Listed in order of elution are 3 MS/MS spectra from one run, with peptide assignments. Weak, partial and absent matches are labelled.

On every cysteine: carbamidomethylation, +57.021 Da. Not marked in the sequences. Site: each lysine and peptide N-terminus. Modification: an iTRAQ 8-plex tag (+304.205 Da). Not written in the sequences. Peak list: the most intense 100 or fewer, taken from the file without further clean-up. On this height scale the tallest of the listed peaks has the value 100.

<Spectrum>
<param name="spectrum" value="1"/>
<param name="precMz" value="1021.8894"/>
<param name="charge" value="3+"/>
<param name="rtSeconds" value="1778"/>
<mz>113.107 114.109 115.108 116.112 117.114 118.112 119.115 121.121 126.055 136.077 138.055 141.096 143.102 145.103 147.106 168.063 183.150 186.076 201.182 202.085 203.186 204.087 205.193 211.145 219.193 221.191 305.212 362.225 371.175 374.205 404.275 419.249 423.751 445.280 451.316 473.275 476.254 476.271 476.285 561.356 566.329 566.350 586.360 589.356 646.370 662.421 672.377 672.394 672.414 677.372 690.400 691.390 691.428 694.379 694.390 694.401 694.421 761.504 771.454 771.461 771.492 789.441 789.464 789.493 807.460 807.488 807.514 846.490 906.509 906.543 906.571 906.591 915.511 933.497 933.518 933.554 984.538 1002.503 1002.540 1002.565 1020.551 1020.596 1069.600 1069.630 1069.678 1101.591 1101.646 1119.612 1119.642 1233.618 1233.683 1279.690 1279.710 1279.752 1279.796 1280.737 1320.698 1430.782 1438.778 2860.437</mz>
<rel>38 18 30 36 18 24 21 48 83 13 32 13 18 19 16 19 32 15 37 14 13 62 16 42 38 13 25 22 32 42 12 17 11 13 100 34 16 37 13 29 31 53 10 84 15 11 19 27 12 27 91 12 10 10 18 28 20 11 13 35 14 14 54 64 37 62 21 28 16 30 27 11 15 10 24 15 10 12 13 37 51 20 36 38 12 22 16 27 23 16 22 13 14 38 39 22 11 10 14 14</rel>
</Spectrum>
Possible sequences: unidentified

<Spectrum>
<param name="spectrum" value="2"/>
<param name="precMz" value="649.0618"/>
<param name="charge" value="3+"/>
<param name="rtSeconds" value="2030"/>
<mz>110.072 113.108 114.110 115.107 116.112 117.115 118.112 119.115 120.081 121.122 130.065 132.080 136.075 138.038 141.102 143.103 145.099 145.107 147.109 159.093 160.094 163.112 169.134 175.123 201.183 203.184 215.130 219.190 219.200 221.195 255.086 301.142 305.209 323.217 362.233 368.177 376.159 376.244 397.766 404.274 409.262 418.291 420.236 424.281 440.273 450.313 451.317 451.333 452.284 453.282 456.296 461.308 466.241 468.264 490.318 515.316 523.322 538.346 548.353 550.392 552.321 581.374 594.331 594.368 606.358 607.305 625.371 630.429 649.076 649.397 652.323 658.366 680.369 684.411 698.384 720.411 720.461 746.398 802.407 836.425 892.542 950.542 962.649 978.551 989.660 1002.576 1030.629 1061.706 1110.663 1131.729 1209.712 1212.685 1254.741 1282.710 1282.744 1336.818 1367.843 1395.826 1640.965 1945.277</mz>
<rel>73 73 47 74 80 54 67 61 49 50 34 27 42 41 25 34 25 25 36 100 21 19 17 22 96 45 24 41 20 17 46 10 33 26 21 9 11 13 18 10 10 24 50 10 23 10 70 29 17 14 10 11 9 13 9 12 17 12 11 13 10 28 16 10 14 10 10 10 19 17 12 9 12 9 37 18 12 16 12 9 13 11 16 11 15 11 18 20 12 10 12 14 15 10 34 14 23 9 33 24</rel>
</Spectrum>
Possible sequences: no reliable match

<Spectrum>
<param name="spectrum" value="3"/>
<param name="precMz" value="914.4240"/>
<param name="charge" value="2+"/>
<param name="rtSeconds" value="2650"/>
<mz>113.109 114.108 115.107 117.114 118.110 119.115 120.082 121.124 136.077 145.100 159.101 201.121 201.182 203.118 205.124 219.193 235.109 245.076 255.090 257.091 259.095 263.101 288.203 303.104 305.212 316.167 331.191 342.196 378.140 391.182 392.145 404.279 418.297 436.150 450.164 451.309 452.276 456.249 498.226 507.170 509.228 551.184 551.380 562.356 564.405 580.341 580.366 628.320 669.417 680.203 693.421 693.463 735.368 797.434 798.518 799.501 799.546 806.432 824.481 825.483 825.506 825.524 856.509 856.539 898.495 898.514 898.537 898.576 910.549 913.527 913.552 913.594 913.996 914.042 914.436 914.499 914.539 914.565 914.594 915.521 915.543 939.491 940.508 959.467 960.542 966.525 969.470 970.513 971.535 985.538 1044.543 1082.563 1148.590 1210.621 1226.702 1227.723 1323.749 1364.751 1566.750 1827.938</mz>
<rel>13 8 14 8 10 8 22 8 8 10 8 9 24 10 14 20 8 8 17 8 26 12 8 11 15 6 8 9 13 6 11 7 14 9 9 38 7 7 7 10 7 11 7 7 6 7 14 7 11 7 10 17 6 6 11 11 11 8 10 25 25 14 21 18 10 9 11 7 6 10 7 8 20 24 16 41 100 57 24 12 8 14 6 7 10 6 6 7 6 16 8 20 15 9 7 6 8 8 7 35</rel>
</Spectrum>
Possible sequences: no reliable match

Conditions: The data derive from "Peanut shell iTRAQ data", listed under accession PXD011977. The material is from Arachis hypogaea. The sample: run type: fraction series; material: shell; extract: high-pH reversed-phase peptide fraction; itraq channels: mixed treatment conditions. Proteins were digested with trypsin. The instrument used was TripleTOF 5600.